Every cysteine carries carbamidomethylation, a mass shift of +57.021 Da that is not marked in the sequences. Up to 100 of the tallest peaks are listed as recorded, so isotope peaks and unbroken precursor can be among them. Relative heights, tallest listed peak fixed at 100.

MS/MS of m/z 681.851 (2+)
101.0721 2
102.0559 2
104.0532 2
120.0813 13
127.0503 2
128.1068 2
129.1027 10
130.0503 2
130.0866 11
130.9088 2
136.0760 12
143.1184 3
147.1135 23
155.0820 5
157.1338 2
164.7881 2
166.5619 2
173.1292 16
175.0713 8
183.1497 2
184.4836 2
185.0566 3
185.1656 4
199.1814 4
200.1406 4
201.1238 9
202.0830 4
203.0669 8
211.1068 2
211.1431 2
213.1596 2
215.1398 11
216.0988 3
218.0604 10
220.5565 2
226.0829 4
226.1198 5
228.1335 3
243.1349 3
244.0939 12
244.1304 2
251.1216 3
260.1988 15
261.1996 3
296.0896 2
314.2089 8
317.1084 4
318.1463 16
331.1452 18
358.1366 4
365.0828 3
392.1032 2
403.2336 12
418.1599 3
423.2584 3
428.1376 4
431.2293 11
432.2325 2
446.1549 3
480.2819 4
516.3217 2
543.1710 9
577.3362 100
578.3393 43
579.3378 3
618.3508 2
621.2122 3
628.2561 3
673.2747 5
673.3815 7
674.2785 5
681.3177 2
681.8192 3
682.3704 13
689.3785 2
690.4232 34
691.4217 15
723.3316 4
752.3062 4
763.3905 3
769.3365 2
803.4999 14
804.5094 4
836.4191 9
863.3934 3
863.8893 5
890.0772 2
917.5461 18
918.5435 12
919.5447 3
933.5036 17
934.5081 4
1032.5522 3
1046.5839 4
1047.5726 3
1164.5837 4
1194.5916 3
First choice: N(deam)SNENLLPGYLK
How sure: 80%
Not ruled out: NSN(deam)ENLLPGYLK 15%
The fragments leave the site open.
From protein: Serine beta-lactamase-like protein LACTB, mitochondrial (LACTB, P83111)
Protein's organism: Homo sapiens
Neutral mass: 1361.687 Da
Peaks accounted for, taking the likeliest candidate:
- 147.1135: y1
- 260.1988: y2
- 423.2584: y3
- 480.2819: y4
- 577.3362: y5
- 690.4232: y6
- 803.4999: y7
- 917.5461: y8
- 1046.5839: y9
- 203.0669: b2
- 317.1084: b3
- 446.1549: b4
- 673.2747: b6
- 129.1027: y1-18
- 130.0866: y1-17
- 673.3815: y6-17
- 185.0566: b2-18
- 428.1376: b4-18
- 543.1710: b5-17
- 769.3365: b7-17
- 175.0713: a2
- 418.1599: a4
- 155.0820: internal PG
- 183.1497: internal LP-28
- 200.1406: internal NL-28
- 202.0830: internal SN
- 211.1431: internal LP
- 216.0988: internal NE-28
- 226.0829: internal NE-18
- 228.1335: internal NL
- 244.0939: internal NE
- 318.1463: internal PGY
- 358.1366: internal NEN
- 431.2293: internal LPGY
- 102.0559: Imm-E
- 136.0760: Imm-Y
- 261.1996: y2 iso1
- 432.2325: internal LPGY iso1
- 578.3393: y5 iso1
- 579.3378: y5 iso2
- 691.4217: y6 iso1
- 804.5094: y7 iso1
- 918.5435: y8 iso1
- 919.5447: y8 iso2

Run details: The material is from Homo sapiens. Conditions of this sample: material: colorectal tissue, microdissected cells (FFPE); clinical group: adenoma. Proteins were cut into peptides with trypsin. Fragmentation used: HCD.